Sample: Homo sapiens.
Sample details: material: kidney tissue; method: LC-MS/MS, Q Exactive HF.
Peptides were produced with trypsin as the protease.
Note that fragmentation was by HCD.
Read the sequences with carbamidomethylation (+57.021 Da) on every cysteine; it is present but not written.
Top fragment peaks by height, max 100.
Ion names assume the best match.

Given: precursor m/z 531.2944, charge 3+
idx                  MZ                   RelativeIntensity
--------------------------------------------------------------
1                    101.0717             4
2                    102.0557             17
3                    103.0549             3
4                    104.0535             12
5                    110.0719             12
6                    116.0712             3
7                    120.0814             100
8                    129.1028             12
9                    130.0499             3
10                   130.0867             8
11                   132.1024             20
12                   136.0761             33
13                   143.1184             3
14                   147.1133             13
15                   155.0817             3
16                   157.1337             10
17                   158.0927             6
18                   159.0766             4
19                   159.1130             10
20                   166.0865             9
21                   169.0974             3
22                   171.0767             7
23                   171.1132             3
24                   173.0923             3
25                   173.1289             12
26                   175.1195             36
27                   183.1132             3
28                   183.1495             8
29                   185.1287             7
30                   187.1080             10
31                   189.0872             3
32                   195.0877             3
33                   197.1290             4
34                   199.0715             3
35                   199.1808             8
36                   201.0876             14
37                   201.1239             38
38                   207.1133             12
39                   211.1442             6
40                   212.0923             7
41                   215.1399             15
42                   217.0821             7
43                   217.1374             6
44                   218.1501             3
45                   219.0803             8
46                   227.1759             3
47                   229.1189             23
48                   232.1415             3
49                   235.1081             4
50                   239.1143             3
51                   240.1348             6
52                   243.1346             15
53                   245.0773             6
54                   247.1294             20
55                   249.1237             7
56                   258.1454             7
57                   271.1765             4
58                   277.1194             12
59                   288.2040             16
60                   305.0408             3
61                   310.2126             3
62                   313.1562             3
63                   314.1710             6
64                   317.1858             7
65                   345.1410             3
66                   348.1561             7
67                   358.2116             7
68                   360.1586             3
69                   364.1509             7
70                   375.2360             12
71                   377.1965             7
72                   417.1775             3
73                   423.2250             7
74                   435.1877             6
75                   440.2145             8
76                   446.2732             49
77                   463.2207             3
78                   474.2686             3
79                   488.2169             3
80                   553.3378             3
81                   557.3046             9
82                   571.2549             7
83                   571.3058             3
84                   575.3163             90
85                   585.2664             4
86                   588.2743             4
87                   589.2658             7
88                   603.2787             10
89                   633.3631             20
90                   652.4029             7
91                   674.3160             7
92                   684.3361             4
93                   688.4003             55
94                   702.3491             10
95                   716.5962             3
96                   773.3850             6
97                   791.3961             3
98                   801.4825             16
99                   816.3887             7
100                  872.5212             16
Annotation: {"y1+": 175.1195, "y2+": 288.2040, "y3+": 375.2360, "y4+": 446.2732, "y5+": 575.3163, "y6+": 688.4003, "y7+": 801.4825, "y8+": 872.5212, "b2+": 187.1080, "b4+": 463.2207, "b8+": 791.3961, "y1-NH3+": 158.0927, "y2-NH3+": 271.1765, "y3-NH3+": 358.2116, "y5-H2O+": 557.3046, "b2-H2O+": 169.0974, "b6-H2O+": 603.2787, "b7-H2O+": 702.3491, "b8-H2O+": 773.3850, "a2+": 159.1130, "int VA-CO": 143.1184, "int AL-CO": 157.1337, "int AS": 159.0766, "int VA": 171.1132, "int EA-CO": 173.0923, "int SL-CO": 173.1289, "int SL-H2O": 183.1132, "int AL": 185.1287, "int LL-CO": 199.1808, "int EA": 201.0876, "int SL": 201.1239, "int SF-CO": 207.1133, "int LE-CO": 215.1399, "int LL": 227.1759, "int SF": 235.1081, "int ASV-H2O": 240.1348, "int LE": 243.1346, "int FE-CO": 249.1237, "int ASV": 258.1454, "int FE": 277.1194, "int LEA": 314.1710, "int FEA": 348.1561, "int SFE": 364.1509, "int SFEA": 435.1877, "E immonium": 102.0557, "F immonium": 120.0814}
Top candidate: VSFEASVALLEASLR
Posterior probability: 0.99
PTMs: none | Calculated monoisotopic mass: 1590.8617 Da | Precursor mass error: -0.2 ppm | Bond coverage: 10 of 14 | From protein: Protein phosphatase 1 regulatory inhibitor subunit 16B (PPP1R16B, Q96T49) | Protein positions: 64-78 | Precursor neutral mass: 1590.861 Da